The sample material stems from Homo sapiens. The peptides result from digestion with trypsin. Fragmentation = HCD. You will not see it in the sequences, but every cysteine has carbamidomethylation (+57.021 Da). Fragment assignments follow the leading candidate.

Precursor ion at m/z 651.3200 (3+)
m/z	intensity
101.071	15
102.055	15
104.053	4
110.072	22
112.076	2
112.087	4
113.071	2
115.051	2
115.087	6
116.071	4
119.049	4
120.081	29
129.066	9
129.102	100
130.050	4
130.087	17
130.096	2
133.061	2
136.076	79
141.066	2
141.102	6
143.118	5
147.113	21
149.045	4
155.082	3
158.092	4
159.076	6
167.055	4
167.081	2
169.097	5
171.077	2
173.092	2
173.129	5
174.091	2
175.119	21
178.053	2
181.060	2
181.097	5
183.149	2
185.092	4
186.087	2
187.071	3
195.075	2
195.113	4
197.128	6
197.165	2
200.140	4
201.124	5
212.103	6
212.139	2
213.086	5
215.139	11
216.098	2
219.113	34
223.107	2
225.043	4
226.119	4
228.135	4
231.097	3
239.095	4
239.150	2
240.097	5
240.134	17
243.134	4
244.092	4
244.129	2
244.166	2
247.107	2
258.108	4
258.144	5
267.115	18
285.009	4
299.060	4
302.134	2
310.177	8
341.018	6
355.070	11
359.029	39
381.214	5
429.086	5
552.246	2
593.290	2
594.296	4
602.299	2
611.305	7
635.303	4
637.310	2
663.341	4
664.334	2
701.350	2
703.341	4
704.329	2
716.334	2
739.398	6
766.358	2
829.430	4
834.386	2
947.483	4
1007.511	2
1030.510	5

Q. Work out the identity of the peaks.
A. {"147.11": "y1 +K", "310.18": "y2 +Y", "381.21": "y3 +A", "611.31": "y5 +TE", "739.40": "y6 +K", "1030.51": "y8 +YQ", "829.43": "y13++", "212.10": "b3++ +YMK", "552.25": "b4 +E", "129.10": "y1-H2O", "130.09": "y1-NH3", "593.29": "y5-H2O", "635.30": "y10-H2O++", "267.12": "a2", "302.13": "internal TEA", "101.07": "imm. Q", "102.06": "imm. E", "104.05": "imm. M", "136.08": "imm. Y"}

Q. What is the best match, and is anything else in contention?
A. YMKELEQYQKTEAYK 99%

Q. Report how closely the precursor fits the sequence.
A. The error is -0.8 ppm, given a calculated m/z of 651.3205.

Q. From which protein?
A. High mobility group protein 20A (HMG20A, Q9NP66), residues 163 to 177.

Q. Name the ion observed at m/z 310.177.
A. The peak at m/z 310.177 is y2: the last 2 residues (YK), charge 1+.

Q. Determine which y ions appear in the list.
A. y1, y2, y3, y5, y6, y8 and y13.